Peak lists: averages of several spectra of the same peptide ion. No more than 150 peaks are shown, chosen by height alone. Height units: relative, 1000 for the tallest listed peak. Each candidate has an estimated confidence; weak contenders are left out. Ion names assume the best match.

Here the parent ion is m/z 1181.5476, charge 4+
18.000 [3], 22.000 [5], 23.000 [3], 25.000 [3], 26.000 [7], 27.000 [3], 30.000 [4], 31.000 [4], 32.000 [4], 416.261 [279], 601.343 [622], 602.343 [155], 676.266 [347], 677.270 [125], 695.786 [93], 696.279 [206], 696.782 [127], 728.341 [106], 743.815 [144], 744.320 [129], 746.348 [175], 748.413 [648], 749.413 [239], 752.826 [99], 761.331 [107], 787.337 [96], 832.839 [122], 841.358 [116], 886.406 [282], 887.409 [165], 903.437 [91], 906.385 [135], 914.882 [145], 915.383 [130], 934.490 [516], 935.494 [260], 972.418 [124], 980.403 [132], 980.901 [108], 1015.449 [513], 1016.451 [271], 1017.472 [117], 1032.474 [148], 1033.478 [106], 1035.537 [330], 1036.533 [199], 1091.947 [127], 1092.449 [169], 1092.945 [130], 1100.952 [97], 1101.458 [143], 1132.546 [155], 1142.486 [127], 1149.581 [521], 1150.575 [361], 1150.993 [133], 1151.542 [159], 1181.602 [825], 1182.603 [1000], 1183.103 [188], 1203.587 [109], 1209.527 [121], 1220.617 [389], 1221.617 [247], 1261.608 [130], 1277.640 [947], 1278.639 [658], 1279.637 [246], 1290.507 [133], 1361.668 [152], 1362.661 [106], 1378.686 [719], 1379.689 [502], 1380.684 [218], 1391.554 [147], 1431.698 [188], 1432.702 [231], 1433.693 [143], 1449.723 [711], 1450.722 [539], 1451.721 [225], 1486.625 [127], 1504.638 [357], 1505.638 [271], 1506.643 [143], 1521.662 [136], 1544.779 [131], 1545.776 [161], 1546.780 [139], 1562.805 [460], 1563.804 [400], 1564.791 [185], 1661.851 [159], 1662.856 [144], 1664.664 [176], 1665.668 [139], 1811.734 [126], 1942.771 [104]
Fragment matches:
ion	m/z
y4	416.261
y6 +GQ	601.343
y7 +F	748.413
y8 +W	934.490
y9 +T	1035.537
y10 +N	1149.581
y11 +A	1220.617
y12 +G	1277.640
y13 +T	1378.686
y14 +A	1449.723
y15 +I	1562.805
b6	676.266
b8 +PL	886.406
b9 +E	1015.449
b11 +C[Carbamidomethyl]D	1290.507
b12 +T	1391.554
b12^2	696.279
b13 +L	1504.638
b13^2	752.826
b14 +C[Carbamidomethyl]	1664.664
b14^2	832.839
b15 +F	1811.734
b16 +M	1942.771
b19^2 +GTT	1101.458
b20^2 +V	1150.993
y10-NH3	1132.546
y11-NH3	1203.587
y13-NH3	1361.668
y14-NH3	1432.702
y15-NH3	1545.776
b13-H2O	1486.625
b13-H2O^2	743.815
y6 13C	602.343
b6 13C	677.270
b12^2 13C	696.782
b13-H2O^2 13C	744.320
y7 13C	749.413
b8 13C	887.409
y8 13C	935.494
b9 13C	1016.451
b9 13C2	1017.472
y9 13C	1036.533
y10 13C	1150.575
y11 13C	1221.617
y12 13C	1278.639
y12 13C2	1279.637
y13-NH3 13C	1362.661
y13 13C	1379.689
y13 13C2	1380.684
y14-NH3 13C	1433.693
y14 13C	1450.722
y14 13C2	1451.721
b13 13C	1505.638
b13 13C2	1506.643
y15-NH3 13C	1546.780
y15 13C	1563.804
y15 13C2	1564.791
b14 13C	1665.668
Putative peptide: Q[Gln->pyro-Glu]PEHSNPLEC[Carbamidomethyl]DTLC[Carbamidomethyl]FMGTTVVSGTAQAM[Oxidation]VIATGANTWFGQLAGR
Est. probability: 85%
Competing matches: Q[Gln->pyro-Glu]PEHSNPLEC[Carbamidomethyl]DTLC[Carbamidomethyl]FM[Oxidation]GTTVVSGTAQAMVIATGANTWFGQLAGR (prob. 15%)
Formula: C202H312N56O67S4
Calculated monoisotopic mass: 4722.1611 Da
Matched intensity: 74%
Cleavages seen: 22 of 43
Protein match: Magnesium-transporting ATPase, P-type 1 (mgtA, P0ABB8)

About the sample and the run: Organism(s): Escherichia coli. Fragmentation type: HCD.